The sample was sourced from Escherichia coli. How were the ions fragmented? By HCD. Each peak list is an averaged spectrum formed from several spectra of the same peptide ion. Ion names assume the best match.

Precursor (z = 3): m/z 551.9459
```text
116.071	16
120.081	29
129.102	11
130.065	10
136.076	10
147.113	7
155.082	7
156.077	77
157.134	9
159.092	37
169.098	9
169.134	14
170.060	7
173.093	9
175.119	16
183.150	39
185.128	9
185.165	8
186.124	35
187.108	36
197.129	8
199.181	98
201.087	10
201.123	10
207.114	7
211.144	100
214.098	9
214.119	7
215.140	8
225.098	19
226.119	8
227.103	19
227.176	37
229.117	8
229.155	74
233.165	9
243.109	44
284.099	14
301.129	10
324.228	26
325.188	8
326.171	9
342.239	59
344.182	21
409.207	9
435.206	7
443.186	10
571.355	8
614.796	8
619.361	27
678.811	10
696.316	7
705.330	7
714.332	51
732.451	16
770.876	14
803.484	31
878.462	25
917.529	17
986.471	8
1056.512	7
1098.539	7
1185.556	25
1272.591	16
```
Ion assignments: 199.18 -> a2 | 156.08 -> y1 | 714.33 -> y12++ | 243.11 -> y2 | 227.18 -> b2 | 159.09 -> imm(W) | 225.10 -> y2-H2O | 770.88 -> y13++ | 678.81 -> y11++ | 443.19 -> y4 | 1098.54 -> y9 | 705.33 -> y12-H2O++
Best candidate: ILAEEIERAWAESH [almost certain, 99%]
Modifications: none
Share of listed intensity explained: 31%
Cleavages seen: 7 of 13
Organism: Escherichia coli
Residues whose order the peaks leave open: I6-W10, A11-E12